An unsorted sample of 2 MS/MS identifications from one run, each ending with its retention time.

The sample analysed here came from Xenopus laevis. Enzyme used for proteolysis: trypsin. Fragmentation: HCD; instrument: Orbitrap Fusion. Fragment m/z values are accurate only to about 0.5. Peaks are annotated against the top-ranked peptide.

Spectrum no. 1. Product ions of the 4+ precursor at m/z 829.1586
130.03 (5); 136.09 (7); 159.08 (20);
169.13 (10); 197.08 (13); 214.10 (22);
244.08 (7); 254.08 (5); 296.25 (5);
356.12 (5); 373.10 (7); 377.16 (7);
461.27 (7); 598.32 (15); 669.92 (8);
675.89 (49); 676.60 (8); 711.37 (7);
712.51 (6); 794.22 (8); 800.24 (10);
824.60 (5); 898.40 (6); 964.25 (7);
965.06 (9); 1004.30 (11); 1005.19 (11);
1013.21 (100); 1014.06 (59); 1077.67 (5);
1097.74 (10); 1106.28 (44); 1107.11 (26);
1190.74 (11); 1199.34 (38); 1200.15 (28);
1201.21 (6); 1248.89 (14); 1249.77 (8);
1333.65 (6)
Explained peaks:
y4	461.27
y5 +H	598.32
y6 +I	711.37
y6^2+	356.12
y7 +L	824.60
y11	1333.65
y18^2+	1013.21
y18^3+	675.89
y19^2+ +E	1077.67
y20^2+ +G	1106.28
y21^2+ +W	1199.34
y22^2+ +V	1248.89
y24^3+ +PV	898.40
b2 +VN	214.10
b3 +Y	377.16
y18-H2O^3+	669.92
b2-NH3	197.08
y18-H2O^2+ or y18-NH3^2+	1004.30
imm. Y	136.09
imm. W	159.08
Ranked matches:
1. VNYSTGPVVWGEPGTNGQHAFYQLIHQGTR [very high, 99%]
Recorded at 69.6 min

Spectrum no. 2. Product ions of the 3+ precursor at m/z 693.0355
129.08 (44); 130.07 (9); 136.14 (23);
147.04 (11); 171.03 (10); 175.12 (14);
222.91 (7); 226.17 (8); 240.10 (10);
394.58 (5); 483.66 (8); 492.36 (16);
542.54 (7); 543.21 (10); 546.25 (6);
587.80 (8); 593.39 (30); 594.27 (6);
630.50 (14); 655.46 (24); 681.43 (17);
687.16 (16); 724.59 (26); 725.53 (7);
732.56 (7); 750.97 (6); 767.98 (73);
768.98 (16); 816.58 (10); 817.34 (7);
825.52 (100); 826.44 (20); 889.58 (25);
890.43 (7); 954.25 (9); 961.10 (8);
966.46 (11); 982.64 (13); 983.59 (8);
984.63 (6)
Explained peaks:
y1 +R	175.12
y3^2+ +LR	222.91
y8^2+	492.36
y12^2+	724.59
y13^2+ +S	767.98
y14^2+ +D	825.52
y15^2+ +K	889.58
y15^3+	593.39
y16^2+ +E	954.25
y17^2+ +G	982.64
y17^3+	655.46
b2 +LG	171.03
b5 +EKD	543.21
y8-NH3	966.46
y14-H2O^2+	816.58
b6 or y16-H2O^3+	630.50
prec-H2O^3+	687.16
imm. Y	136.14
Ranked matches:
1. LGEKDSSLYTPALEELRR [very high, 99%]
Recorded at 48.4 min